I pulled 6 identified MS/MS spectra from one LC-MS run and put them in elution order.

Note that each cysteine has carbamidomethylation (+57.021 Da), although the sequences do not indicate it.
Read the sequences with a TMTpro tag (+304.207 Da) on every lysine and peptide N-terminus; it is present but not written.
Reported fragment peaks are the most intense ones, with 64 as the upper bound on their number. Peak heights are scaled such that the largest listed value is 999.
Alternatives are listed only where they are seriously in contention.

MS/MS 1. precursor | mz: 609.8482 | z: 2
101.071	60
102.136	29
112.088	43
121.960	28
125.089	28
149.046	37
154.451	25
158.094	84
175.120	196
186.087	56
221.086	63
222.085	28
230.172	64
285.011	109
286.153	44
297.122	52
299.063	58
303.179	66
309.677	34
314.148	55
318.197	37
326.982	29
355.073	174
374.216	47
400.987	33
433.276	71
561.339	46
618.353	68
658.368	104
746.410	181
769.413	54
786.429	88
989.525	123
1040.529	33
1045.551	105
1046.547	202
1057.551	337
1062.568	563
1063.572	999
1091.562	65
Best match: QQGQVAGAR [99%]
Interpreted peaks: 175.120 (y1), 303.179 (y3), 374.216 (y4), 658.368 (y7), 786.429 (y8), 433.276 (b1), 561.339 (b2), 618.353 (b3), 746.410 (b4), 158.094 (y1-NH3), 286.153 (y3-NH3), 314.148 (int(QGQ)), 101.071 (imm(Q)), 112.088 (imm(R-NH3))

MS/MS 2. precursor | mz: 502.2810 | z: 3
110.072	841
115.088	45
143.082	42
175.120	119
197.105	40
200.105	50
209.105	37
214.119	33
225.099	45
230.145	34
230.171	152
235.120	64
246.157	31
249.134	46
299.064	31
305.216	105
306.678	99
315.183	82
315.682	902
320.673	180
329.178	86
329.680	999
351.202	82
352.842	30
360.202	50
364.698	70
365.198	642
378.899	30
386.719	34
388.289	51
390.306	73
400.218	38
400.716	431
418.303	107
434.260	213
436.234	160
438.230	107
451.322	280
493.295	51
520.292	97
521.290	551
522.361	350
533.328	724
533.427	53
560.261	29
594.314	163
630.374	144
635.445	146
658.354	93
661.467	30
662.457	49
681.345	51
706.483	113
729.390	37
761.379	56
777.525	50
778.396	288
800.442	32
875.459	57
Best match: LDPPPSPHANR [99%]
Interpreted peaks: 175.120 (y1), 360.202 (y3), 249.134 (y4 2+), 594.314 (y5), 681.345 (y6), 778.396 (y7), 875.459 (y8), 438.230 (y8 2+), 418.303 (b1), 533.328 (b2), 630.374 (b3), 761.379 (y7-NH3), 390.306 (a1), 110.072 (imm(H)), 305.216 (intact tag)
Another precursor seems to contribute: ESHAAALAK/3 at m/z 502.64, with 451.322 (y1), 521.290 (b2), 522.361 (y2), 635.445 (y3), 658.354 (b3), 706.483 (y4), 729.390 (b4), 777.525 (y5)

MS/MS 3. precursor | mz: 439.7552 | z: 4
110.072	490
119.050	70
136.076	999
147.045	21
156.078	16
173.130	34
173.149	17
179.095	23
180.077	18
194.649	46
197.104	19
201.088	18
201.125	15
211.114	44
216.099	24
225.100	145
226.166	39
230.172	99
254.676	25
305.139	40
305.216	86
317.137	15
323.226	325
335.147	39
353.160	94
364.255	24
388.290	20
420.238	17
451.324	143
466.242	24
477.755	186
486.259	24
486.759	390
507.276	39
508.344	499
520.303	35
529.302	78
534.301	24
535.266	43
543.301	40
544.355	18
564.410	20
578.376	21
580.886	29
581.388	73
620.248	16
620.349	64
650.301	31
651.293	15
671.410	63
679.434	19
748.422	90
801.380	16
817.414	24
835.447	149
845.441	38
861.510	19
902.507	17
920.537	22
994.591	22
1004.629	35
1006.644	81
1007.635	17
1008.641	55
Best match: HSQLSDLYGK [90%]
Interpreted peaks: 451.324 (y1), 226.166 (y1 2+), 508.344 (y2), 254.676 (y2 2+), 671.410 (y3), 529.302 (b2), 486.759 (b6 2+), 543.301 (b7 2+), 420.238 (b5-H2O 2+), 477.755 (b6-H2O 2+), 534.301 (b7-H2O 2+), 173.130 (int(LS-CO)), 201.125 (int(LS)), 216.099 (int(SQ)), 110.072 (imm(H)), 136.076 (imm(Y)), 305.216 (intact tag)

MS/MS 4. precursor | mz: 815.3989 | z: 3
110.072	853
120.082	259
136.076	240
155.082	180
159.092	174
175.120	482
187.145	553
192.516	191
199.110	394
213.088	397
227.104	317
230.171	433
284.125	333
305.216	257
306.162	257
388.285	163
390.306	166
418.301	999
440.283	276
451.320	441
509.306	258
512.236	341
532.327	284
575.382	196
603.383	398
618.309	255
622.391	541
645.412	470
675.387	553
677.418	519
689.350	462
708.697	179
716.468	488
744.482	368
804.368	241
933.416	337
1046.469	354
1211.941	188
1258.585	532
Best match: LPCPEGLDPDIEDASPVCR [90%]
Interpreted peaks: 175.120 (y1), 618.309 (y5), 689.350 (y6), 804.368 (y7), 933.416 (y8), 1258.585 (y11), 418.301 (b1), 675.387 (b3), 390.306 (a1), 284.125 (int(PEG)), 512.236 (int(PEGLD)), 305.216 (intact tag)

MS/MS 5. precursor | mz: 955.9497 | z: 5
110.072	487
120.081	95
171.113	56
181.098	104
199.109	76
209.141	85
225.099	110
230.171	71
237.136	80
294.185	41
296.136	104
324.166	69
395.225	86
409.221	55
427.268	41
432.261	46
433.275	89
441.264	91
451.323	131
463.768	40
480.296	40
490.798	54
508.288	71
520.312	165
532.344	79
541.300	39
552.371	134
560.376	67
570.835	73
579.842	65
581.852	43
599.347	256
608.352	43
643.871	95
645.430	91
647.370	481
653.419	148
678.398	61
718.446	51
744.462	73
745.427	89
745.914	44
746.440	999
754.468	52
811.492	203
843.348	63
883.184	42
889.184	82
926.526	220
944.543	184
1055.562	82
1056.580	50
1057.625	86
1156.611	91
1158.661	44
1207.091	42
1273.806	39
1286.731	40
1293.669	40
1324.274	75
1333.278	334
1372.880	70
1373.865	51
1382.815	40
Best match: QVDVPTLTGAFGILASHVPTLQVLRPGLVVVHTEDGTTTK [90%]
Interpreted peaks: 451.323 (y1), 552.371 (y2), 653.419 (y3), 754.468 (y4), 811.492 (y5), 926.526 (y6), 463.768 (y6 2+), 1055.562 (y7), 1156.611 (y8), 1293.669 (y9), 1333.278 (y22 2+), 889.184 (y22 3+), 1382.815 (y23 2+), 433.275 (b1), 532.344 (b2), 647.370 (b3), 746.440 (b4), 944.543 (b6), 1057.625 (b7), 1286.731 (b10), 1324.274 (y22-H2O 2+), 718.446 (a4), 171.113 (int(GI)), 181.098 (int(PT-H2O)), 199.109 (int(PT)), 209.141 (int(HV-CO)), 225.099 (int(SH)), 237.136 (int(HV)), 296.136 (int(ASH)), 324.166 (int(SHV)), 409.221 (int(LASH)), 541.300 (int(PTLTGA)), 110.072 (imm(H)), 120.081 (imm(F))

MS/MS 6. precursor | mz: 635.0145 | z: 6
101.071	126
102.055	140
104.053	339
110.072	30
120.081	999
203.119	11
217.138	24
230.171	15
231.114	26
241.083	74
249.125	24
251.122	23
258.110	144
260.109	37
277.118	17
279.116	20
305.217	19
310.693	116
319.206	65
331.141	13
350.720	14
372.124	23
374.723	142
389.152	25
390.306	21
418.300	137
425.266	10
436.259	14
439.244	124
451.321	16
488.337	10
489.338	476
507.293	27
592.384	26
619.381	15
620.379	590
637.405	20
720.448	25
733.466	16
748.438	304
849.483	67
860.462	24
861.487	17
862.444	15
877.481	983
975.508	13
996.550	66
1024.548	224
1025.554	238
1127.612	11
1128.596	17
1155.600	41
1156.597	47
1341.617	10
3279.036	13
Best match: MALIQLGSVEEAIQALIELHNHDLGENHHLR [90%]
Interpreted peaks: 425.266 (y3), 862.444 (y7), 975.508 (y8), 1341.617 (y11), 436.259 (b1), 507.293 (b2), 620.379 (b3), 733.466 (b4), 1127.612 (b28 3+), 1156.597 (y20-H2O 2+), 592.384 (a3), 101.071 (imm(Q)), 102.055 (imm(E)), 104.053 (imm(M)), 110.072 (imm(H)), 305.217 (intact tag)

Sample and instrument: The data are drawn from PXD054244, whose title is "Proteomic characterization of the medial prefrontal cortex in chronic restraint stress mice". The sample comes from Mus musculus. Sample conditions: material: medial prefrontal cortex. Digestion of the proteins employed trypsin. Data were collected on Orbitrap Fusion Lumos.